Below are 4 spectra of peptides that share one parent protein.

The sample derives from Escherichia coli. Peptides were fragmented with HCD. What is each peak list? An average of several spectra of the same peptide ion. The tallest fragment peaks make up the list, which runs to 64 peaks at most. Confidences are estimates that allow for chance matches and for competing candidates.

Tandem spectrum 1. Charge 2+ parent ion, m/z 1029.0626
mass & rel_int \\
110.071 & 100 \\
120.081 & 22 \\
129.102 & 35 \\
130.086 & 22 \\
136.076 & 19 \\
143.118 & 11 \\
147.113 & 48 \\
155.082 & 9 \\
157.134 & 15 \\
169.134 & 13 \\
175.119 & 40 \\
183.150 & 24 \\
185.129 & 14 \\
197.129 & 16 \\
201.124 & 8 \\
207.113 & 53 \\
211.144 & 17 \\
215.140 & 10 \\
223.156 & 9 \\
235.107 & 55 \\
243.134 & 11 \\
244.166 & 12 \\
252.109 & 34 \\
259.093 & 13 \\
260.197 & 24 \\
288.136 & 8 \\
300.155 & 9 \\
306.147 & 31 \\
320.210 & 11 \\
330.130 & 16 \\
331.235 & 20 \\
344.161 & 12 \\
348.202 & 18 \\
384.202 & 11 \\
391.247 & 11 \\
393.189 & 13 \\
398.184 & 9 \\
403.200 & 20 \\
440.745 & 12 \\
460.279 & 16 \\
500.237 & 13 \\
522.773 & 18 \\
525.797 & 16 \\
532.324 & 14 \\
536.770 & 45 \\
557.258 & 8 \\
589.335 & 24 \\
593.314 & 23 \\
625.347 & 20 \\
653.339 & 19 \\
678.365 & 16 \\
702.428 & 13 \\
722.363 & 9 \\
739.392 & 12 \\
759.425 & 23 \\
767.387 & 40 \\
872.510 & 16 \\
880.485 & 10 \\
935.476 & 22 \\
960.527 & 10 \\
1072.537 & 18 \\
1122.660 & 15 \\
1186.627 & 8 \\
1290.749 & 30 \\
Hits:
1. SFAPLHNPAHLIGIEEALK - 0.99
Assignments:
imm. H: 110.071
b2: 235.107
a2: 207.113
y1: 147.113
b10²⁺: 536.770
b7: 767.387
y1-H2O: 129.102
internal HN: 252.109
b3: 306.147
y12: 1290.749
y2: 260.197
internal PL-CO: 183.150
y7: 759.425
b11²⁺: 593.314
y1-NH3: 130.086
imm. F: 120.081
b9: 935.476
y3: 331.235
b4: 403.200
a6: 625.347
b6: 653.339
internal PLH: 348.202
b10: 1072.537
internal PL: 211.144
y4: 460.279
y8: 872.510
b13²⁺: 678.365
internal EEA: 330.130
internal AL-CO: 157.134
y10: 1122.660
internal PAHLI: 532.324
internal AL: 185.129
internal EE: 259.093
a7: 739.392
internal IE: 243.134
internal IE-CO: 215.140
internal GIE: 300.155
b3-H2O: 288.136

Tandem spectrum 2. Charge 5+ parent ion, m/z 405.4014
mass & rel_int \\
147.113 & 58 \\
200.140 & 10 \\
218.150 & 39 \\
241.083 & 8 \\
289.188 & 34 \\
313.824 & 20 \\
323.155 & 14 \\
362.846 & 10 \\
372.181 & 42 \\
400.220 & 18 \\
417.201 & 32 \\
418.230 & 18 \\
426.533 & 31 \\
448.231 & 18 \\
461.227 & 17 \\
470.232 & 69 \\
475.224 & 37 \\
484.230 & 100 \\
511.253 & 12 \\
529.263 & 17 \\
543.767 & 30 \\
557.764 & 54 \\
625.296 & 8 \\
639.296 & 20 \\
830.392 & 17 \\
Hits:
1. RYGAHGTSHFYVTQEAAK - 0.99
Assignments:
b9²⁺: 484.230
y1: 147.113
b10²⁺: 557.764
b7²⁺: 372.181
y2: 218.150
b9-H2O²⁺: 475.224
y3: 289.188
b11³⁺: 426.533
b11²⁺: 639.296
y4-H2O: 400.220
y4: 418.230
b4: 448.231
y12³⁺: 461.227
y5-NH3: 529.263
b8: 830.392
b9³⁺: 323.155
internal FYVT: 511.253
y2-H2O: 200.140

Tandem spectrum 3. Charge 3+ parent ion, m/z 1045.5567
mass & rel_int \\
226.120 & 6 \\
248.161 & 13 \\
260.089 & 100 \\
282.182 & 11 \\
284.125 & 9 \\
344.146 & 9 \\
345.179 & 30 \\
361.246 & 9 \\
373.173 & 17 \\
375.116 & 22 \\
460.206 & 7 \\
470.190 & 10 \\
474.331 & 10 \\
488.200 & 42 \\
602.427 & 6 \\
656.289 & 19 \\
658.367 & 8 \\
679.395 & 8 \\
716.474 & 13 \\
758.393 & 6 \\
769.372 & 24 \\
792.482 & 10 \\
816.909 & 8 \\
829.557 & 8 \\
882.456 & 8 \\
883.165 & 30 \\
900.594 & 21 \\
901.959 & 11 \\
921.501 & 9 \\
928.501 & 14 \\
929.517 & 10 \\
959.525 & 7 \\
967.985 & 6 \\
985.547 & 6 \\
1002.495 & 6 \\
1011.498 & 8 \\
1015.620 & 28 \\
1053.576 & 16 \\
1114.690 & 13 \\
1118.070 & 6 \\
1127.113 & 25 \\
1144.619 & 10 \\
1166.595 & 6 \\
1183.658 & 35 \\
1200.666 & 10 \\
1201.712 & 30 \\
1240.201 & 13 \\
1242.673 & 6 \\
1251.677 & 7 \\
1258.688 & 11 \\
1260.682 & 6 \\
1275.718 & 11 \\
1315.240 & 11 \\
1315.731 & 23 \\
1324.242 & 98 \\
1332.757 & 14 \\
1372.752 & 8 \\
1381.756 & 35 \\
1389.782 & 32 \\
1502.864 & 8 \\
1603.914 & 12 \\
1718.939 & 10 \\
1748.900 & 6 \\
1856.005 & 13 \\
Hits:
1. SGDIDPAIIFHLHDTLGMSVDAINKLLTK - 0.99
Assignments:
b3: 260.089
y24²⁺: 1324.242
b5: 488.200
y21²⁺: 1183.658
y25²⁺: 1381.756
y13: 1389.782
y11: 1201.712
a4: 345.179
y9: 1015.620
y20²⁺: 1127.113
b8: 769.372
y12-NH3: 1315.731
y8: 900.594
b7: 656.289
b4: 373.173
y19²⁺: 1053.576
y12: 1332.757
y17²⁺: 928.501
y10: 1114.690
y22²⁺: 1240.201
y6: 716.474
y17: 1856.005
y2: 248.161
y15: 1603.914
y24-H2O²⁺: 1315.240
y23²⁺: 1275.718
internal PAI: 282.182
b17²⁺: 901.959
b5-H2O: 470.190
y4: 474.331
y16: 1718.939
internal DPA: 284.125
internal DID: 344.146
y3: 361.246
b9: 882.456
y12-NH3²⁺: 658.367
internal PAIIFH: 679.395
y14: 1502.864
b15²⁺: 816.909
y7: 829.557
y13-NH3: 1372.752
a5: 460.206
y5: 602.427
b11: 1166.595

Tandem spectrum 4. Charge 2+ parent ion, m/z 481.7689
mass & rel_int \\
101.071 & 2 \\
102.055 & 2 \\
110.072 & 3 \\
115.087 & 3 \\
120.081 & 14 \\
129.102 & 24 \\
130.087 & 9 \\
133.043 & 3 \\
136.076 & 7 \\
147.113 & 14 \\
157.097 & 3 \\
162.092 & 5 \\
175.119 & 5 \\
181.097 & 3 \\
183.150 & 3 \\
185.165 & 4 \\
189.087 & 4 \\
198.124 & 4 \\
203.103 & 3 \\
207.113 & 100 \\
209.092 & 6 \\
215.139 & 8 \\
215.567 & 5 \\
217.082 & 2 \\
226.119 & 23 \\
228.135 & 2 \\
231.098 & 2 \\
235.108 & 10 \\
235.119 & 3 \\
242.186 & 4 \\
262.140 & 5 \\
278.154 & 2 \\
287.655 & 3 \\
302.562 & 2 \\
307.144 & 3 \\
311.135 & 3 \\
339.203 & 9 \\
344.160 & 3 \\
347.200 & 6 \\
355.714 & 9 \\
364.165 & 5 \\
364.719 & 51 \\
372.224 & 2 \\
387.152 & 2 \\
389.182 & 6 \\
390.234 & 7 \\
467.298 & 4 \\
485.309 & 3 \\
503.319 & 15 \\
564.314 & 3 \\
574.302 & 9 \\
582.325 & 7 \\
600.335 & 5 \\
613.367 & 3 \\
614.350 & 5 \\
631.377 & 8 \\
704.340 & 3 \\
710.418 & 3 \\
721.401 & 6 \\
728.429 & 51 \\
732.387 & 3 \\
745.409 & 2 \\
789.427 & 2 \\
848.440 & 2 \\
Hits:
1. SFPQLKDK - 0.99
Assignments:
a2: 207.113
y6²⁺: 364.719
y6: 728.429
y1-H2O: 129.102
internal PQ: 226.119
y4: 503.319
y1: 147.113
imm. F: 120.081
b2: 235.108
y6-H2O²⁺: 355.714
internal PQL: 339.203
y1-NH3: 130.087
y5: 631.377
internal PQLKD: 582.325
y3: 390.234
y2: 262.140
y5-NH3: 614.350
internal PQ-CO: 198.124
internal PQLK: 467.298
internal LK: 242.186
y4-H2O: 485.309
y5-H2O: 613.367
y6-H2O: 710.418
imm. Q: 101.071
y3-H2O: 372.224

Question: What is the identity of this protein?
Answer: Acetate kinase (ackA, P0A6A3).

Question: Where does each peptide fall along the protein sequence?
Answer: SFAPLHNPAHLIGIEEALK (118-136), SFPQLKDK (137-144), RYGAHGTSHFYVTQEAAK (178-195), SGDIDPAIIFHLHDTLGMSVDAINKLLTK (244-272).

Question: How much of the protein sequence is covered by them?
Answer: The protein has 400 residues and they cover 74 of them (18%).